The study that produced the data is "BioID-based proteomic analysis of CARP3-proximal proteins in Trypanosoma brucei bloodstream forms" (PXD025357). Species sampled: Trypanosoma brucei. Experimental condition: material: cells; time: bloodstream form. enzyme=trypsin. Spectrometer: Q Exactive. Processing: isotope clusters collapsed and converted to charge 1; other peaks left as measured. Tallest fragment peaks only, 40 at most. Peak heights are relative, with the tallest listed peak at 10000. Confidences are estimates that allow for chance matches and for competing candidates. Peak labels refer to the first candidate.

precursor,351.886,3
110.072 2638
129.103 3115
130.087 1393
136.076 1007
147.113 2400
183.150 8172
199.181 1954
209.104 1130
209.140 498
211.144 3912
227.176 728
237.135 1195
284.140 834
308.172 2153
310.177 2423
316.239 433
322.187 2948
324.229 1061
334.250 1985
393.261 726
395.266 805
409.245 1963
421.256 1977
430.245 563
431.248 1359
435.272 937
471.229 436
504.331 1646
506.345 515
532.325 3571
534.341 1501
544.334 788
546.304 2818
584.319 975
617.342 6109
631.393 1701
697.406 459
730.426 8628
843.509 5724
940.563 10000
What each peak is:
y1 +K	147.11
y2 +Y	310.18
y3 +V	409.25
y4 +H	546.30
y5 +A	617.34
y6 +L	730.43
y7 +L	843.51
y8 +P	940.56
b2 +LP	211.14
b3 +L	324.23
y1-H2O	129.10
y1-NH3	130.09
a2	183.15
int LL-CO	199.18
int AH	209.10
int HV-CO	209.14
int LL	227.18
int HV	237.14
int AHV	308.17
int LAH	322.19
int PLLA	395.27
int LAHV	421.26
int LLAH	435.27
int PLLAH	532.33
int PLLAHV	631.39
immonium H	110.07
immonium Y	136.08
Suggested sequence: LPLLAHVYK
Chance of being right: 0.99
Competing matches: none
Molecular formula: C52H84N12O11
Monoisotopic mass: 1052.6383 Da
Backbone bonds with an ion: 8 of 8
Order taken from the database: none